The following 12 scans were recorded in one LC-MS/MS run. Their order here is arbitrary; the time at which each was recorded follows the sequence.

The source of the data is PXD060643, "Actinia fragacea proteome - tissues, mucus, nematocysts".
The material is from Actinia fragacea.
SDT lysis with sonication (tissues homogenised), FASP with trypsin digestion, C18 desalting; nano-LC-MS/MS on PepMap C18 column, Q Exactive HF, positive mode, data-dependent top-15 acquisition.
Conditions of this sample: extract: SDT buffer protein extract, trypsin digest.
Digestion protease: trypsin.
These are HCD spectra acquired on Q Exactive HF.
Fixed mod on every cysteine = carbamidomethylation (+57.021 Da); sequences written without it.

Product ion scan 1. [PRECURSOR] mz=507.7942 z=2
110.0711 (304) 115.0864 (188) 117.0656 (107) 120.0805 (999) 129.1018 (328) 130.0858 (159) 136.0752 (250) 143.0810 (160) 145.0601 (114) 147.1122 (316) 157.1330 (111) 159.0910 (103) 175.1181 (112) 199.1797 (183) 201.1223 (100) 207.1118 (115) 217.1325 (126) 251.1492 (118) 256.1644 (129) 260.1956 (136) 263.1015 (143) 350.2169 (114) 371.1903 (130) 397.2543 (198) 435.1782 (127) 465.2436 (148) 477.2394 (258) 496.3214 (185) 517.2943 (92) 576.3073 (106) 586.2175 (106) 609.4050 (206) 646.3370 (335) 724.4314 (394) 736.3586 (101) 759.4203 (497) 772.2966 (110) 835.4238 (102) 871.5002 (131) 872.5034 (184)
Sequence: AAIIEQLEK, probability 98%
Peaks accounted for: 147.1122 y1; 517.2943 y4; 646.3370 y5; 759.4203 y6; 872.5034 y7; 143.0810 b2; 256.1644 b3; 129.1018 y1-H2O; 130.0858 y1-NH3; 115.0864 a2; 371.1903 internal IEQ
Elution time: 35.6 minutes

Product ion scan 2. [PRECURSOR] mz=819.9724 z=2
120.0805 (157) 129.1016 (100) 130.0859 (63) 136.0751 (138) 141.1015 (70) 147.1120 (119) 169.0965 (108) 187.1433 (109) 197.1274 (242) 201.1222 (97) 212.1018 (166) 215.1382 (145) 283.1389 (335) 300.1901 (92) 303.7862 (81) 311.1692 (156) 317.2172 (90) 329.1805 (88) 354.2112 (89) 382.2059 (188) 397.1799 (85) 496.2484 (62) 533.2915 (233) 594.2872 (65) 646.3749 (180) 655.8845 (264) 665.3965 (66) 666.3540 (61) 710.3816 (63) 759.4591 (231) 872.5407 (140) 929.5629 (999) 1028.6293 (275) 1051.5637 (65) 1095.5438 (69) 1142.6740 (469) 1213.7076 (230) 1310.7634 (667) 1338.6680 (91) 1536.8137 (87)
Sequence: LTNPANVGLLLSEGIK, probability 99%
Peaks accounted for: 147.1120 y1; 317.2172 y3; 533.2915 y5; 646.3749 y6; 759.4591 y7; 872.5407 y8; 929.5629 y9; 1028.6293 y10; 1142.6740 y11; 1213.7076 y12; 1310.7634 y13; 655.8845 y13²⁺; 215.1382 b2; 329.1805 b3; 710.3816 b7; 129.1016 y1-H2O; 130.0859 y1-NH3; 300.1901 y3-NH3; 197.1274 b2-H2O; 311.1692 b3-H2O; 594.2872 b6-NH3; 187.1433 a2; 141.1015 internal PA-CO; 169.0965 internal PA; 201.1222 internal LS; 212.1018 internal NP; 283.1389 internal NPA; 382.2059 internal PANV; 397.1799 internal NPAN
Elution time: 65.9 minutes

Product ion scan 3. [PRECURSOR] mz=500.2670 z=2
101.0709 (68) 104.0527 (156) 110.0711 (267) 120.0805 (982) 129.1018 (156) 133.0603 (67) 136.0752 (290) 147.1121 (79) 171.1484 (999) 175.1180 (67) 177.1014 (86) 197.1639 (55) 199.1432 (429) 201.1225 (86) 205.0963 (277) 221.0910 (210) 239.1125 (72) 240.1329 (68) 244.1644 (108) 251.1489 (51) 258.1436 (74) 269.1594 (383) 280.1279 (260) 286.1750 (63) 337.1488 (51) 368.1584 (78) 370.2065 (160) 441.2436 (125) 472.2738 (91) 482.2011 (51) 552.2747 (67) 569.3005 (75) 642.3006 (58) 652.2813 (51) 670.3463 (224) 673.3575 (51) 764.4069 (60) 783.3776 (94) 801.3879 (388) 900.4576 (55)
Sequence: VVMTQATHL, probability 99%
Peaks accounted for: 269.1594 y2; 370.2065 y3; 441.2436 y4; 569.3005 y5; 670.3463 y6; 801.3879 y7; 900.4576 y8; 199.1432 b2; 251.1489 y2-H2O; 552.2747 y5-NH3; 783.3776 y7-H2O; 171.1484 a2; 239.1125 internal TH; 101.0709 imm(Q); 104.0527 imm(M); 110.0711 imm(H)
Elution time: 28.3 minutes

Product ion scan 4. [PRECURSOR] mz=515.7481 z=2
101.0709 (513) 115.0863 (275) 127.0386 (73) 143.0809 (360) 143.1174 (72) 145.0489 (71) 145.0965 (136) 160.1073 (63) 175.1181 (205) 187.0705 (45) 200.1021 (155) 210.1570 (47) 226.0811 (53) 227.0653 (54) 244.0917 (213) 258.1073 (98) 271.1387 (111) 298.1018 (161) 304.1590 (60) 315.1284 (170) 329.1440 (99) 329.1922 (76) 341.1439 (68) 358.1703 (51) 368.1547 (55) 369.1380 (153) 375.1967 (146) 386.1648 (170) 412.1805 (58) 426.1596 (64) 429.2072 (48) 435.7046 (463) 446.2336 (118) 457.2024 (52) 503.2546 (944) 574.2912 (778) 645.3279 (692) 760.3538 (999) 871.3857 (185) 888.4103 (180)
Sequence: AAQDAAGAAER, probability 99%
Peaks accounted for: 175.1181 y1; 304.1590 y2; 375.1967 y3; 446.2336 y4; 503.2546 y5; 574.2912 y6; 645.3279 y7; 760.3538 y8; 888.4103 y9; 143.0809 b2; 271.1387 b3; 386.1648 b4; 457.2024 b5; 358.1703 y3-NH3; 429.2072 y4-NH3; 871.3857 y9-NH3; 435.7046 y9-H2O²⁺; 368.1547 b4-H2O; 369.1380 b4-NH3; 115.0863 a2; 187.0705 internal DA; 200.1021 internal AQ; 244.0917 internal QD; 258.1073 internal DAA; 315.1284 internal AQD; 329.1440 internal GAAE; 101.0709 imm(Q)
Elution time: 8.3 minutes

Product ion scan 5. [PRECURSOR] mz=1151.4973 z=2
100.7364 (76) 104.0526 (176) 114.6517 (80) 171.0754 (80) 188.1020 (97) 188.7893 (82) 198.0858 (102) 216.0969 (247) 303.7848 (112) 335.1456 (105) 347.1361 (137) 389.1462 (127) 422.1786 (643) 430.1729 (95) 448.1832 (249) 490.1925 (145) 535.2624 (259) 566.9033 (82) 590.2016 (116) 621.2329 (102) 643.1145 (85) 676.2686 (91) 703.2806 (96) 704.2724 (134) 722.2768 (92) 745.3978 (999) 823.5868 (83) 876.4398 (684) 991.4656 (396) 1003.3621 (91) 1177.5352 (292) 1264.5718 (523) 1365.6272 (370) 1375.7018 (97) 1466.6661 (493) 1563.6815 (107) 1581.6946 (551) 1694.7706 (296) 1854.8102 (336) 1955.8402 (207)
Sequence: NTMTCLDTTSWDMPIISCR, probability 99%
Peaks accounted for: 335.1456 y2; 422.1786 y3; 535.2624 y4; 745.3978 y6; 876.4398 y7; 991.4656 y8; 1177.5352 y9; 1264.5718 y10; 1365.6272 y11; 1466.6661 y12; 1581.6946 y13; 1694.7706 y14; 1854.8102 y15; 1955.8402 y16; 216.0969 b2; 347.1361 b3; 448.1832 b4; 1563.6815 y13-H2O; 198.0858 b2-H2O; 430.1729 b4-H2O; 590.2016 b5-H2O; 703.2806 b6-H2O; 704.2724 b6-NH3; 188.1020 a2; 389.1462 internal CLD; 490.1925 internal TCLD; 104.0526 imm(M)
Elution time: 71.0 minutes

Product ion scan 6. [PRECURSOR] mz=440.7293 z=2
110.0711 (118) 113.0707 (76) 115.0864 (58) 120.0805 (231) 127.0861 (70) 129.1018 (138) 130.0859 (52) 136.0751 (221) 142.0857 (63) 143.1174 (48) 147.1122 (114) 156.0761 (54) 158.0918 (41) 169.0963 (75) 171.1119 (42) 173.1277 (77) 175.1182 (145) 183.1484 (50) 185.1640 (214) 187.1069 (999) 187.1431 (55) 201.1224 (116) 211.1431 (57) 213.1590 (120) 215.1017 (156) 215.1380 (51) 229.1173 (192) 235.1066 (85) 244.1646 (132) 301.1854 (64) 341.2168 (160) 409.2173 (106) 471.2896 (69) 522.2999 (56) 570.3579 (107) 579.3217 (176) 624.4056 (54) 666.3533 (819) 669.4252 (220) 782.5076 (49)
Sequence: DVSGLSFR, probability 99%
Peaks accounted for: 175.1182 y1; 409.2173 y3; 522.2999 y4; 579.3217 y5; 666.3533 y6; 215.1017 b2; 158.0918 y1-NH3; 187.1069 a2; 143.1174 internal GL-CO; 171.1119 internal GL; 173.1277 internal LS-CO; 201.1224 internal LS; 235.1066 internal SF; 120.0805 imm(F)
Elution time: 37.8 minutes

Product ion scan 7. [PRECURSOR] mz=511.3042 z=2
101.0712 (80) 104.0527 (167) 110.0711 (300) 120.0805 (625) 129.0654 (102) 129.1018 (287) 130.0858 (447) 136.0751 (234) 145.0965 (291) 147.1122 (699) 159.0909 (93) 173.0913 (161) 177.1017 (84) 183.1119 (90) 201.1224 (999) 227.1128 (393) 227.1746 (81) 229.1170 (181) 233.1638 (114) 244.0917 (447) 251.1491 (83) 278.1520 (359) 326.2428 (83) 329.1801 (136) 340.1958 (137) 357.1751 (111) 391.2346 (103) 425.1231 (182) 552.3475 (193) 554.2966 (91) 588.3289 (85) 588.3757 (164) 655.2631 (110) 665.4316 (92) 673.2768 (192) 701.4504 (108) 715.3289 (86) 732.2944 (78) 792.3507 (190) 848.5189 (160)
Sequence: AGDLILVIHA, probability 99%
Peaks accounted for: 227.1128 y2; 340.1958 y3; 552.3475 y5; 665.4316 y6; 129.0654 b2; 244.0917 b3; 357.1751 b4; 101.0712 a2; 329.1801 a4; 326.2428 internal ILV; 110.0711 imm(H)
Elution time: 57.7 minutes

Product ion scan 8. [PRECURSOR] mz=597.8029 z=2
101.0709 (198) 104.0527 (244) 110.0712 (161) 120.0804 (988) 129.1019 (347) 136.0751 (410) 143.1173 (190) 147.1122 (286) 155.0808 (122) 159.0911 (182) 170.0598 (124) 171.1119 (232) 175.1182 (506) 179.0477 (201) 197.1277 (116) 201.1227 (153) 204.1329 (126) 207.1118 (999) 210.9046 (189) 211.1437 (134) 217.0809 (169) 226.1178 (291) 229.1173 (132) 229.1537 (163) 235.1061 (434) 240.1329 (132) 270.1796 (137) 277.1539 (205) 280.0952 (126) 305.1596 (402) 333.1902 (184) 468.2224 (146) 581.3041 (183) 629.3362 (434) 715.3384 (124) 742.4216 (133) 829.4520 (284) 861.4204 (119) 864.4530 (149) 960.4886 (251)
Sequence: SFMSLGPAAWK, probability 99%
Peaks accounted for: 147.1122 y1; 333.1902 y2; 629.3362 y6; 742.4216 y7; 829.4520 y8; 960.4886 y9; 235.1061 b2; 129.1019 y1-H2O; 207.1118 a2; 143.1173 internal LG-CO; 155.0808 internal GP; 171.1119 internal LG; 201.1227 internal SL; 226.1178 internal GPA; 240.1329 internal PAA; 104.0527 imm(M); 120.0804 imm(F); 159.0911 imm(W)
Elution time: 57.1 minutes

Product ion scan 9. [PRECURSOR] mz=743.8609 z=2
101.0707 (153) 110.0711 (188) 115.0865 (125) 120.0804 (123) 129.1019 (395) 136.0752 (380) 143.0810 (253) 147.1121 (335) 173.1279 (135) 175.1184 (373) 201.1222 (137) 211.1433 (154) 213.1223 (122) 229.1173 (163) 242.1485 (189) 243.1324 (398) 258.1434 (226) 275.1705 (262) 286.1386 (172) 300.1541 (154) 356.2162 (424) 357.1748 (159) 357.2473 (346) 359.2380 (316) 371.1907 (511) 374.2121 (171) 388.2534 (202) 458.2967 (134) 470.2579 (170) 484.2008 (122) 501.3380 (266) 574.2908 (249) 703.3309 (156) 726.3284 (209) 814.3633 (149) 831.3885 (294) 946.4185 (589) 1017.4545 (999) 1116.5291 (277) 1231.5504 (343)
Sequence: AALDVADQEAEAQR, probability 99%
Peaks accounted for: 175.1184 y1; 374.2121 y3; 574.2908 y5; 703.3309 y6; 831.3885 y7; 946.4185 y8; 1017.4545 y9; 1116.5291 y10; 1231.5504 y11; 143.0810 b2; 371.1907 b4; 470.2579 b5; 814.3633 y7-NH3; 115.0865 a2; 201.1222 internal LD-CO; 229.1173 internal LD; 286.1386 internal DVA; 300.1541 internal ALD; 101.0707 imm(Q)
Elution time: 30.2 minutes

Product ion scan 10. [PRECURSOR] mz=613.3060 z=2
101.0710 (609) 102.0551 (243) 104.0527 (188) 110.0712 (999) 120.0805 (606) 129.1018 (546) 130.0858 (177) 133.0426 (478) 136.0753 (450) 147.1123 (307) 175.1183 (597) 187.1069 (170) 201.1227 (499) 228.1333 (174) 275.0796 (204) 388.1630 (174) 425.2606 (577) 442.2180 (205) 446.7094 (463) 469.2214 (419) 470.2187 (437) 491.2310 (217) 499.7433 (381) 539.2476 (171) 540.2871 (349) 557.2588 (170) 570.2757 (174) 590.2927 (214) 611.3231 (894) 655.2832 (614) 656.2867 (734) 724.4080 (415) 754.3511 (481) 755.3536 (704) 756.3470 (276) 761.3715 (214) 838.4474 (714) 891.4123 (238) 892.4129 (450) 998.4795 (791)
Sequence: AGVCNLADHLR, probability 99%
Peaks accounted for: 175.1183 y1; 425.2606 y3; 540.2871 y4; 611.3231 y5; 724.4080 y6; 838.4474 y7; 998.4795 y8; 499.7433 y8²⁺; 228.1333 b3; 388.1630 b4; 491.2310 y8-NH3²⁺; 101.0710 a2; 275.0796 internal CN; 110.0712 imm(H); 133.0426 imm(C(cam))
Elution time: 27.2 minutes

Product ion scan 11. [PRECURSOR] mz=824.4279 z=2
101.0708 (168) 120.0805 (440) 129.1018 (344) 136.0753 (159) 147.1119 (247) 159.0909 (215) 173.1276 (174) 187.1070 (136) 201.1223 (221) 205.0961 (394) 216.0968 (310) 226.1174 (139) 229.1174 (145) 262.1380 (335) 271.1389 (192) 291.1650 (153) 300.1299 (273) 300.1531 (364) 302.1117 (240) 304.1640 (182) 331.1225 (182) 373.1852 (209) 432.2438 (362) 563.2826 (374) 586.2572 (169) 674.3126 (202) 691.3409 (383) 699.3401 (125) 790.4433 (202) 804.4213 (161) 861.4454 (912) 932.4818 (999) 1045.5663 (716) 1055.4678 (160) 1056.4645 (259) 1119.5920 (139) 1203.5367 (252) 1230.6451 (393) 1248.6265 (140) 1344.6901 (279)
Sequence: FGVNGQLAGIQMGIDK, probability 99%
Peaks accounted for: 147.1119 y1; 262.1380 y2; 432.2438 y4; 563.2826 y5; 691.3409 y6; 804.4213 y7; 861.4454 y8; 932.4818 y9; 1045.5663 y10; 1230.6451 y12; 1344.6901 y13; 205.0961 b2; 304.1640 b3; 129.1018 y1-H2O; 674.3126 y6-NH3; 586.2572 b6-NH3; 699.3401 b7-NH3; 201.1223 internal ID-CO; 229.1174 internal ID; 271.1389 internal GVN; 300.1299 internal NGQ; 101.0708 imm(Q); 120.0805 imm(F)
Elution time: 57.3 minutes

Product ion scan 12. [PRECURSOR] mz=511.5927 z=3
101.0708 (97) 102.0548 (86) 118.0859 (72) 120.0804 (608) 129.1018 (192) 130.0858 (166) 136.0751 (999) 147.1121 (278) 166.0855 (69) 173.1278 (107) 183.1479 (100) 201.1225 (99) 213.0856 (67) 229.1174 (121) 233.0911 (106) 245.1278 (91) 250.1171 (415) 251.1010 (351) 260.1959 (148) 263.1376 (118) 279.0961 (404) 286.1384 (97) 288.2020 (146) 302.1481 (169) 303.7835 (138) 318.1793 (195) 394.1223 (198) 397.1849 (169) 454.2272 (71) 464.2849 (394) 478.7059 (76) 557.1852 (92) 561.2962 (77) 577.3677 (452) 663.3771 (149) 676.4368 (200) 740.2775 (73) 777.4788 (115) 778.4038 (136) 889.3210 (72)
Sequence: YDYDAQTVIGFLK, probability 99%
Peaks accounted for: 147.1121 y1; 260.1959 y2; 464.2849 y4; 577.3677 y5; 676.4368 y6; 777.4788 y7; 279.0961 b2; 557.1852 b4; 129.1018 y1-H2O; 130.0858 y1-NH3; 251.1010 a2; 173.1278 internal TV-CO; 201.1225 internal TV; 318.1793 internal IGF; 394.1223 internal DYD; 101.0708 imm(Q); 120.0804 imm(F); 136.0751 imm(Y)
Elution time: 69.2 minutes